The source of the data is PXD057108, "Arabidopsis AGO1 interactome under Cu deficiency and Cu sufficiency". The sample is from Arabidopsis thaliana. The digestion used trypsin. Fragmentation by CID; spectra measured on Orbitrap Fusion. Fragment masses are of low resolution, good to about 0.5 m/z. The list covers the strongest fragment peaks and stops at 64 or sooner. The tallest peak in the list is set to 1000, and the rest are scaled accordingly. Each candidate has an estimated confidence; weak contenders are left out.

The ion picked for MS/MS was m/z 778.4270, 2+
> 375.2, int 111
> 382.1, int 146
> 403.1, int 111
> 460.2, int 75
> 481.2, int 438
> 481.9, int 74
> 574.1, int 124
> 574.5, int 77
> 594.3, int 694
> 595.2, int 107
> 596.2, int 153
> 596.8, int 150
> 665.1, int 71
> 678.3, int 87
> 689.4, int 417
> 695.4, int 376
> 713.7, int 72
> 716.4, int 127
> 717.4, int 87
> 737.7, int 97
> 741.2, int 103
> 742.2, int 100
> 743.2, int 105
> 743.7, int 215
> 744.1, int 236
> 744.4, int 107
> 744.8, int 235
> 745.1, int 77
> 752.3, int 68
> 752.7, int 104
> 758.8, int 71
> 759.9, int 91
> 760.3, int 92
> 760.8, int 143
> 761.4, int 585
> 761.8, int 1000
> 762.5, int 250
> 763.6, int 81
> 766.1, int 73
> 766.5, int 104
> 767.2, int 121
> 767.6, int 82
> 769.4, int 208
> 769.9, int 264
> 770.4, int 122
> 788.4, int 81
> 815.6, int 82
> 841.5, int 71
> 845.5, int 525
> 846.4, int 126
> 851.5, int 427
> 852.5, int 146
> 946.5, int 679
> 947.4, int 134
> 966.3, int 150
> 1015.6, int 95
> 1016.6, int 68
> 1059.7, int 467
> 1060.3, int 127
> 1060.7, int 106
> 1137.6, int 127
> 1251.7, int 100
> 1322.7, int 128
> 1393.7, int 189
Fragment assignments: y3 +SIR = 375.2; y6 +NNI = 716.4; y7 +V = 815.6; y9 +AE = 1015.6; b7 = 741.2; b6-H2O = 594.3; b12-NH3 = 1251.7; precursor-H2O²⁺ = 769.4; y9+i = 1016.6
Putative IDs:
* LQVAEAEVNNISIR [0.90]
Modifications: none; Molecular formula: C66H114N20O23; Calculated mass: 1554.8366 Da; Precursor mass error: +1.8 ppm; Backbone bonds with an ion: 4 of 13; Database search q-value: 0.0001